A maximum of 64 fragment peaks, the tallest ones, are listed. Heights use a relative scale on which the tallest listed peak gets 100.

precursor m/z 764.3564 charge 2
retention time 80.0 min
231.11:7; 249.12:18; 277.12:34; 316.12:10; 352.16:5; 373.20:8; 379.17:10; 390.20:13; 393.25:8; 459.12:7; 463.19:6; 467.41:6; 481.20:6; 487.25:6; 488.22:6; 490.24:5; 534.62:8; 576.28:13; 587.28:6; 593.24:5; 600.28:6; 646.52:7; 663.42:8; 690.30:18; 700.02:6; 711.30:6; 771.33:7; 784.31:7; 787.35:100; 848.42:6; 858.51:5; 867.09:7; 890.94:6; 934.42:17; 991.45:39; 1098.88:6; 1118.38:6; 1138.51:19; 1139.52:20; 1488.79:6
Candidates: {"EFIFGFPPCWER": "99%"}
Chemical formula: C75H98N16O17S
Calculated monoisotopic mass: 1526.7017 Da
Error: -2.2 ppm
Bond coverage: 8 of 11
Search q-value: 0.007
Precursor neutral mass: 1526.698 Da
Residues the ladder does not order: E1-F2, W10-R12
Peak annotations: 787.35 -> y6, 991.45 -> y8, 277.12 -> b2, 1139.52 -> y9 iso1, 1138.51 -> y9, 249.12 -> a2, 690.30 -> y5, 934.42 -> y7, 576.28 -> b5-H2O, 390.20 -> b3, 593.24 -> y4, 352.16 -> internal FGF, 490.24 -> y3

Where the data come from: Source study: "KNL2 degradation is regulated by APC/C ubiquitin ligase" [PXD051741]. Species sampled: Arabidopsis thaliana. The sample: extract: IgG bead affinity purification, in-gel tryptic digest. Protein digestion was performed with trypsin. Acquisition was done on maXis.